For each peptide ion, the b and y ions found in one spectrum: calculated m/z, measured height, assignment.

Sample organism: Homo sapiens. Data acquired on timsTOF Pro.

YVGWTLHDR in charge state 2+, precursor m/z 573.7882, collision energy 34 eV
320.160;81 b3
427.205;63 y3
540.289;60 y4
607.287;40 b5
641.337;100 y5
827.416;24 y6
884.437;86 y7
983.506;50 y8

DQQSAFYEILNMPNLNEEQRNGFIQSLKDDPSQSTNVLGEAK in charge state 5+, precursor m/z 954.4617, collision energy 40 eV
372.151;78 b3
404.214;78 y4
530.221;33 b5
616.366;56 y6
677.289;67 b6
730.409;71 y7
831.457;44 y8
840.352;100 b7
894.952;79 y17++
918.489;35 y9
969.395;35 b8
1082.479;44 b9
1230.632;33 y12

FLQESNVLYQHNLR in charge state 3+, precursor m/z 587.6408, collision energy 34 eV
288.203;51 y2
334.185;45 y5++
402.246;67 y3
472.259;12 y7++
518.261;28 b4
539.305;80 y4
667.363;88 y5
686.852;46 y11++
750.881;67 y12++
830.427;100 y6
943.511;32 y7
1042.579;46 y8
1243.654;13 y10

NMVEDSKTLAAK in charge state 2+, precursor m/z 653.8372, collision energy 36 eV
246.091;100 b2
345.159;61 b3
503.319;52 y5
718.446;62 y7
833.473;45 y8
962.515;17 y9
1061.584;53 y10

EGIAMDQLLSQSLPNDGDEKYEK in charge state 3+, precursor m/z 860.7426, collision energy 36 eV
300.155;50 b3
371.193;84 b4
502.233;72 b5
597.767;91 y10++
745.319;62 b7
761.855;75 y13++
868.405;43 y7
982.484;100 y17++
1039.997;71 y18++
1071.505;41 b20++
1105.518;90 y19++
1141.036;77 y20++
1194.527;36 y10
1273.609;34 b12

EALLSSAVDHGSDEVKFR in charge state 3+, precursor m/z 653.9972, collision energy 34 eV
314.171;50 b3
512.259;51 b10++
549.351;32 y4
644.818;33 y11++
678.393;9 y5
680.336;61 y12++
706.320;39 b14++
723.852;29 y13++
767.368;100 y14++
771.425;11 b8
793.420;26 y6
823.910;38 y15++
880.452;18 y7
937.474;28 y8
1074.533;22 y9
1288.628;38 y11

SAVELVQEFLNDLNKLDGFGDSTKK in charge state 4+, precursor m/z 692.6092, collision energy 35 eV
387.187;35 b4
463.287;62 y4
500.271;60 b5
598.320;71 y11++
599.340;32 b6
635.336;57 y6
727.398;44 b7
769.396;41 y14++
782.404;53 y7
826.418;69 y15++
839.426;92 y8
856.441;19 b8
882.960;69 y16++
954.453;77 y9
956.494;68 y17++
1003.509;58 b9
1021.015;48 y18++
1067.537;60 y10
1085.045;100 y19++
1191.121;52 y21++

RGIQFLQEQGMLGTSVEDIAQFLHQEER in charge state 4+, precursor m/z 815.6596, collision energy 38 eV
304.162;24 y2
327.214;46 b3
422.245;34 b7++
433.204;9 y3
455.272;37 b4
486.767;46 b8++
550.796;39 b9++
561.263;33 y4
579.289;71 y9++
579.307;100 b10++
602.341;86 b5
635.831;45 y10++
644.827;37 b11++
693.344;48 y11++
698.322;26 y5
715.425;33 b6
757.865;36 y12++
811.406;14 y6
843.484;31 b7
850.916;34 y14++
901.439;35 y15++
929.950;96 y16++
958.474;27 y7
972.526;31 b8
986.492;26 y17++
1080.523;22 y19++
1086.533;4 y8
1087.549;32 b20++
1100.585;12 b9
1144.552;40 y20++
1157.570;14 y9
1157.606;20 b10
1209.074;29 y21++
1270.654;4 y10
1273.103;31 y22++
1288.647;25 b11
1458.752;21 b13

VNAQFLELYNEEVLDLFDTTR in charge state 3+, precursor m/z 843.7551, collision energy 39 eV
413.214;55 b4
492.241;44 y4
560.283;57 b5
639.310;9 y5
752.394;62 y6
867.421;55 y7
980.505;58 y8
1079.573;55 y9
1337.658;58 y11
1451.701;100 y12

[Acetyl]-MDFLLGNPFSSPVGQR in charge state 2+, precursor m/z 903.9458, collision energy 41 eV
303.178;12 y2
360.199;33 y3
436.154;93 b3
459.267;13 y4
549.238;100 b4
556.320;21 y5
643.352;27 y6
662.322;34 b5
719.343;48 b6
730.384;34 y7
833.386;22 b7
877.453;18 y8
974.505;29 y9
1077.507;14 b9
1088.548;18 y10
1145.570;16 y11
1258.654;15 y12
1371.738;16 y13